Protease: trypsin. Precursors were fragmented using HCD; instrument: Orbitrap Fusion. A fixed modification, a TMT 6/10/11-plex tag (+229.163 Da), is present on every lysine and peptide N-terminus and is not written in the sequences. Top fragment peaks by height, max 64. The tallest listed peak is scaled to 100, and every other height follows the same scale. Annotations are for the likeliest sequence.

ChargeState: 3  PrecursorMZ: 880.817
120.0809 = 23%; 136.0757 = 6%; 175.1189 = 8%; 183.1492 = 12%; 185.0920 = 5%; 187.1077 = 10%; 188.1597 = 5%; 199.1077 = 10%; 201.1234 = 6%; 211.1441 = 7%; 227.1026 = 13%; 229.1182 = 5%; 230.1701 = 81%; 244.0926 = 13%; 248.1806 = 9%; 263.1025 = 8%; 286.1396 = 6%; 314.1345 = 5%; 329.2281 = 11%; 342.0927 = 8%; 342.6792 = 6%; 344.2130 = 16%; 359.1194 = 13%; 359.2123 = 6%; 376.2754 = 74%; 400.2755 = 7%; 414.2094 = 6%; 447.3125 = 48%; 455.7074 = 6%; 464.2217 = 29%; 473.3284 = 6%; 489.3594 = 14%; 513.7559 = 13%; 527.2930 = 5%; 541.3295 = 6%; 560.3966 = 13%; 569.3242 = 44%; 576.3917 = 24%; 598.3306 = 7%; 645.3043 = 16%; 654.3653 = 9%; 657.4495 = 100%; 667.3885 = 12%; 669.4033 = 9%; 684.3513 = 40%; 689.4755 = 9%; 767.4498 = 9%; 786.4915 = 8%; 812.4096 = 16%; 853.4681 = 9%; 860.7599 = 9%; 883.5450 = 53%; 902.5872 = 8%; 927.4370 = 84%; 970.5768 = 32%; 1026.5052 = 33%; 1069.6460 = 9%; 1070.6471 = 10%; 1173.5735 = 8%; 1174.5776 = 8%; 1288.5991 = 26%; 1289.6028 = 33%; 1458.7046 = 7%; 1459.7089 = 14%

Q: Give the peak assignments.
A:
120.0809	imm(F)
183.1492	internal PL-CO
185.0920	internal SP
187.1077	internal VS
199.1077	internal PE-CO
201.1234	internal DL-CO
211.1441	internal PL
227.1026	internal PE
229.1182	internal DL
230.1701	cleaved tag
244.0926	internal QD
263.1025	internal FD
286.1396	internal DLG
314.1345	internal SPE
329.2281	y4(2+)
344.2130	b2
359.1194	internal DQD
376.2754	y1
447.3125	y2
541.3295	a4
560.3966	y3
569.3242	b4
657.4495	y4
684.3513	b5
786.4915	y5
812.4096	b6
883.5450	y6
927.4370	b7
970.5768	y7
1026.5052	b8
1069.6460	y8
1070.6471	y8 iso1
1173.5735	b9
1174.5776	b9 iso1
1288.5991	b10
1289.6028	b10 iso1
1458.7046	b12

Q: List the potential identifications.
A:
- GGPQDQDVFDLGLVSPEPLAK (confidence 0.99)

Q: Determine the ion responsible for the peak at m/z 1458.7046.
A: Ion: b12. m/z: 1458.7046. Corresponds to the first 12 residues (GGPQDQDVFDLG), charge 1+.

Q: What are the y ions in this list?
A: y1, y2, y3, y4, y5, y6, y7 and y8.

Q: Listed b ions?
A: b2, b4, b5, b6, b7, b8, b9, b10 and b12.